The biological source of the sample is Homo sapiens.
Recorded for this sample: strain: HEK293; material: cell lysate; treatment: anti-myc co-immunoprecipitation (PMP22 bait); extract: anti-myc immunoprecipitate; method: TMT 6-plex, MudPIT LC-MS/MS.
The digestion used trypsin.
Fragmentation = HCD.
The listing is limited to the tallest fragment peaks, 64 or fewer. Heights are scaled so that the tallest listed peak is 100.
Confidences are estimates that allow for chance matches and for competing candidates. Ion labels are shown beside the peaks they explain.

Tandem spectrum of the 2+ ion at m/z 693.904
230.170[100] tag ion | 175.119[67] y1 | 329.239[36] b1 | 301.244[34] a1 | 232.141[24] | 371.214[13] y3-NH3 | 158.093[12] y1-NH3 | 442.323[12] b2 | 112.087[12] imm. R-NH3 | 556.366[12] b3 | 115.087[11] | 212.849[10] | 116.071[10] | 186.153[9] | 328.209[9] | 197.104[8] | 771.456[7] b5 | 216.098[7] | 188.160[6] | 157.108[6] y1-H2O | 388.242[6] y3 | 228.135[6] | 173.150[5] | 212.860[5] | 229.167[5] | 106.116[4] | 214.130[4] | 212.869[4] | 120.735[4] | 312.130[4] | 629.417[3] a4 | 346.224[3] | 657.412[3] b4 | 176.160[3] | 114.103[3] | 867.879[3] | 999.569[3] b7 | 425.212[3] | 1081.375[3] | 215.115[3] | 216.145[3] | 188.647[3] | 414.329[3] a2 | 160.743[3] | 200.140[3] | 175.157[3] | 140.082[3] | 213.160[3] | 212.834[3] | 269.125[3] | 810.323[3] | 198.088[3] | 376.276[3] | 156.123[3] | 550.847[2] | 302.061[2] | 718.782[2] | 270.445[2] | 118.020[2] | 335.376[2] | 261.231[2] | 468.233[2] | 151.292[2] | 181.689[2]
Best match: [TMT6plex]-VLNTNIDGRR (prob. 0.99)
Monoisotopic mass: 1385.7942 Da; Bond coverage: 7 of 9; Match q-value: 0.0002; Source protein: Small ribosomal subunit protein uS13 (RPS18, P62269); Stretches of unproven order: I6-D7, G8-R9